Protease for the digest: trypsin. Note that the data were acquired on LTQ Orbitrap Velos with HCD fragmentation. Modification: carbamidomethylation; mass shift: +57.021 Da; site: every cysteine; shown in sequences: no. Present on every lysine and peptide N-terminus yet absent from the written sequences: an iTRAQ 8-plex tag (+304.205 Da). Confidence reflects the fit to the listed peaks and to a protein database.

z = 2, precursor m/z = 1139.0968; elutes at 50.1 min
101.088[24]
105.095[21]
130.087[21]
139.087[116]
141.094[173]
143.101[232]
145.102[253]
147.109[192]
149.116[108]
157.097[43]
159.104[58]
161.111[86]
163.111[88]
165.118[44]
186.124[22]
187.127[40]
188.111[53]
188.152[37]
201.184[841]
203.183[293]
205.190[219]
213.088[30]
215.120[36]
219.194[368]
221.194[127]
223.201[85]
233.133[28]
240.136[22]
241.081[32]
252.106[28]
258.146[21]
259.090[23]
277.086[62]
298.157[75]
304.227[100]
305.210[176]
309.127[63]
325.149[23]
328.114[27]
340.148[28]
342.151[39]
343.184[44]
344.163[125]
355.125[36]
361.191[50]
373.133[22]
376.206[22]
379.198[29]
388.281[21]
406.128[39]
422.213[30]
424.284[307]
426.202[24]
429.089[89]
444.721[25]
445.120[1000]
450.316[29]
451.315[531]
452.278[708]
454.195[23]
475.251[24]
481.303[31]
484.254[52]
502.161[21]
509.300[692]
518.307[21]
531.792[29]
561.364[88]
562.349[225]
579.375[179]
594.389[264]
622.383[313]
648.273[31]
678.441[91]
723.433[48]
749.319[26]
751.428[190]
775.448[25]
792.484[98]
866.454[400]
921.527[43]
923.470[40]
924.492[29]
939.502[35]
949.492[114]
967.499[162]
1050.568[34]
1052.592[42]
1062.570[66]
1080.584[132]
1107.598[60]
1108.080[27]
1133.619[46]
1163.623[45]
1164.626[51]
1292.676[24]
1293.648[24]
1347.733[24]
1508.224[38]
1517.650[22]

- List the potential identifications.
  - FGIEDTLM[Oxidation]EENVQK (prob. 99%)

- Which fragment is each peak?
  451.315 y1; 579.375 y2; 678.441 y3; 792.484 y4; 921.527 y5; 1050.568 y6; 452.278 b1; 509.300 b2; 622.383 b3; 751.428 b4; 866.454 b5; 967.499 b6; 1080.584 b7; 561.364 y2-H2O; 562.349 y2-NH3; 1133.619 y7-CH4SO; 1292.676 y8-H2O; 1293.648 y8-NH3; 1347.733 y9-CH4SO; 949.492 b6-H2O; 1062.570 b7-H2O; 1163.623 b8-CH4SO; 424.284 a1; 481.303 a2; 594.389 a3; 723.433 a4; 939.502 a6; 1052.592 a7; 241.081 int. EE-H2O; 259.090 int. EE; 277.086 int. M[Oxidation]E; 355.125 int. EEN-H2O; 373.133 int. EEN; 406.128 int. M[Oxidation]EE; 305.210 cleaved tag; 1164.626 b8-CH4SO 13C